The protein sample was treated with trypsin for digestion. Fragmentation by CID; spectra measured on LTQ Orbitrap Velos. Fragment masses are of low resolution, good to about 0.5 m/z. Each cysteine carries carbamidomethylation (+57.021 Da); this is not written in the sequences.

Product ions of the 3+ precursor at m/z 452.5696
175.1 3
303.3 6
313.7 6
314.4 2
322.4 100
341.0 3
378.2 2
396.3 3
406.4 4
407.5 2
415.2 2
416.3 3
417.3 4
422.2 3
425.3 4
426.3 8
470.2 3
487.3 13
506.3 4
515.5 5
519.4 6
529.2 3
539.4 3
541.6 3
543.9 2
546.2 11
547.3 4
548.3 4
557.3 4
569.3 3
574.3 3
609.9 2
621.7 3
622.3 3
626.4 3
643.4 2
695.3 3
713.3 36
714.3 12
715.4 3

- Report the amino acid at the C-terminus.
  Arginine, symbol R.

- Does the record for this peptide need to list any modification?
  No, none to report.

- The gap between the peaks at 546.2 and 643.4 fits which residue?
  Observed 97.2, residue mass 97.1, matched to proline (P).

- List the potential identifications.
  {"SGPSSLAIPGAQDR": 0.99}

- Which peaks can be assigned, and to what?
  y(1): 175.1
y(5): 546.2
y(6): 643.4
y(6)++: 322.4
b(5): 416.3
b(8): 713.3
y(5) isotope: 547.3
b(8) isotope: 714.3

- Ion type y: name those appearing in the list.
  y1, y5 and y6.

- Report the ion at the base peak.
  m/z 322.4: y(6)++, the last 6 residues (PGAQDR), charge 2+.

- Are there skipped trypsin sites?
  There are none.

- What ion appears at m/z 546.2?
  The m/z 546.2 peak is y(5), meaning the last 5 residues (GAQDR), charge 1+.